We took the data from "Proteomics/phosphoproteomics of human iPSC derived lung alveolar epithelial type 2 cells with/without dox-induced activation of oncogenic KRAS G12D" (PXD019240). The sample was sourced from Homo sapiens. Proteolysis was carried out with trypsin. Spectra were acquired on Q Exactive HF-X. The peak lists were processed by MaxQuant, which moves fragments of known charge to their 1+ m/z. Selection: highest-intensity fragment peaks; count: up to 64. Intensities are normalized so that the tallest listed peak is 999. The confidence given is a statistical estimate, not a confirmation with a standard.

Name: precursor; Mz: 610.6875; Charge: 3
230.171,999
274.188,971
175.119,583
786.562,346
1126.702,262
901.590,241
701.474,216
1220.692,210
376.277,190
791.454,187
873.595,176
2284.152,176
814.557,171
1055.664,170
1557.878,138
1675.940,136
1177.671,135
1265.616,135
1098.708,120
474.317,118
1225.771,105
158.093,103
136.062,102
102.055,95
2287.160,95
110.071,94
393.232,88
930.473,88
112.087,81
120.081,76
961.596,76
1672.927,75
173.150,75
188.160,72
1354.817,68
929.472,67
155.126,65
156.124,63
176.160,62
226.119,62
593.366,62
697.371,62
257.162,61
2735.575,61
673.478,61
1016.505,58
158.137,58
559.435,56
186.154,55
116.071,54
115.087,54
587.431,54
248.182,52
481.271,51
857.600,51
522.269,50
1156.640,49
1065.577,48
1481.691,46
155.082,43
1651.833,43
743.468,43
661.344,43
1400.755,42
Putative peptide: (+229.16)-K(+229.16)NLSPGAVESDVR (almost certain, 99%)
PTMs: a TMT 6/10/11-plex tag on the N-terminus and a TMT 6/10/11-plex tag on K1; Formula: C73[13C]8H138N20[15N]2O25; Intensity explained: 60%; Bonds covered: 10 of 12; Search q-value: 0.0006; Protein match: Coatomer subunit alpha (COPA, P53621); Residues: 170-182; Order not shown by the fragments: P5-G6, S10-D11
Fragment annotation: {"102.06": "immonium E", "112.09": "immonium R-NH3", "155.08": "internal PG", "158.09": "y1-NH3", "175.12": "y1", "226.12": "internal PGA", "230.17": "cleaved tag", "257.16": "y2-NH3", "274.19": "y2", "559.44": "a1", "587.43": "b1", "673.48": "a2", "701.47": "b2", "786.56": "a3", "814.56": "b3", "873.60": "a4", "901.59": "b4", "929.47": "y9", "1016.51": "y10", "1055.66": "b6", "1098.71": "a7", "1126.70": "b7", "1225.77": "b8", "1354.82": "b9"}